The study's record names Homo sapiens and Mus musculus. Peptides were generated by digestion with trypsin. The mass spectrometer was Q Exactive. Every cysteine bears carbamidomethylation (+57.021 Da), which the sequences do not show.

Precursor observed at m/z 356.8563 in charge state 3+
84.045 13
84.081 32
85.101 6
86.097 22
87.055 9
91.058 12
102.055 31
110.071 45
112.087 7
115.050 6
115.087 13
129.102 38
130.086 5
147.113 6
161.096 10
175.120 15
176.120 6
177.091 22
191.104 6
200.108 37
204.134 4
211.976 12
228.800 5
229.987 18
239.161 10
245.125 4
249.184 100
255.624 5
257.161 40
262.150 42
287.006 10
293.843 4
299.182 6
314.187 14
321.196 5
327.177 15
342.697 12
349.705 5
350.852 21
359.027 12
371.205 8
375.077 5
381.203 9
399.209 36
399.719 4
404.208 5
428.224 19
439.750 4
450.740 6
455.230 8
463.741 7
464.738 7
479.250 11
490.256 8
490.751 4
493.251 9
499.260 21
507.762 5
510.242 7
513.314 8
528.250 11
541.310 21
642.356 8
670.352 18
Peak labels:
y1 +R 175.120
y2 +S 262.150
y3 +H 399.209
y3++ 200.108
y4 +E 528.250
y7++ +REL 463.741
y8++ +A 499.260
b3 +AAR 299.182
b4 +E 428.224
b5 +L 541.310
b6 +E 670.352
b7++ +H 404.208
y2-NH3 245.125
y3-H2O++ 191.104
y4-H2O 510.242
y4-H2O++ 255.624
y7-NH3++ 455.230
y8-H2O++ 490.256
y8-NH3++ 490.751
a2 115.087
a5 513.314
a6 642.356
prec-H2O+++ 350.852
Imm-E-H2O 84.045
Imm-L/I 86.097
Imm-E 102.055
Imm-H 110.071
Imm-R-NH3 112.087
Suggested sequence: AARELEHSR, 0.99
Precursor mass error: -0.1 ppm; Bonds covered: 8 of 8; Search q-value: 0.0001